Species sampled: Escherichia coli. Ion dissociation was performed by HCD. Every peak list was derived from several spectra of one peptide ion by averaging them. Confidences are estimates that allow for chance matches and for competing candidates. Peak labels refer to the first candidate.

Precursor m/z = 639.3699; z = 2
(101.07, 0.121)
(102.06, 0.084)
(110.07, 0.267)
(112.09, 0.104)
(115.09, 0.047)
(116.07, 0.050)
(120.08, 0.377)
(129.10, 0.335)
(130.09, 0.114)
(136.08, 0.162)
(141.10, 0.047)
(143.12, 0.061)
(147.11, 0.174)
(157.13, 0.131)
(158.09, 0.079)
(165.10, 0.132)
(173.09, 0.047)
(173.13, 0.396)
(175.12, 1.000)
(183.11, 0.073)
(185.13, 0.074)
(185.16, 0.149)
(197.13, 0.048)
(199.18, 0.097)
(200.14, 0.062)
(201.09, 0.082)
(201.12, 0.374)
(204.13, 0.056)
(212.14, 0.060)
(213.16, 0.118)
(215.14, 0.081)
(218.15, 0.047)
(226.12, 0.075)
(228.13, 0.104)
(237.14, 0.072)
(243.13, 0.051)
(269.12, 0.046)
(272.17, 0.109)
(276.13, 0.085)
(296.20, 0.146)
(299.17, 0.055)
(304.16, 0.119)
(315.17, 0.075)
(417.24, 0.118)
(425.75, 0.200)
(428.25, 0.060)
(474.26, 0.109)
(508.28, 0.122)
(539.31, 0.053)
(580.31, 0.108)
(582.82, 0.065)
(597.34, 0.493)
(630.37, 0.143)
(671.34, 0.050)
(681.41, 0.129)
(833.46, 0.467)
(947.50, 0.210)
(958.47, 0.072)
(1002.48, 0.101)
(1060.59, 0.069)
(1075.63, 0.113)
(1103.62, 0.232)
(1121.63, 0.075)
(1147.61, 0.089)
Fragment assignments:
102.06 Imm-E
112.09 Imm-R-17
158.09 y1-17
173.13 a2
175.12 y1
183.11 b2-18
197.13 internal PV
200.14 internal IN-28
201.12 b2
228.13 internal IN
296.20 b3-18
299.17 y5^2
304.16 y2
315.17 internal SIN
417.24 y7-17^2
425.75 y7^2
428.25 b4
474.26 y8-17^2
508.28 b5-17
539.31 y9^2
580.31 y5-17
582.82 y10^2
597.34 y5
630.37 parent-18^2
681.41 b6
833.46 y7-17
947.50 y8-17
1060.59 y9-17
1075.63 a10
1103.62 b10
Suggested sequence: LSINPRPPVER (0.99)
Modified residues: none; Calculated monoisotopic mass: 1276.7252 Da; Intensity explained: 60%; Organism: Escherichia coli; Order not shown by the fragments: I3-N4, P5-R6, P7-V9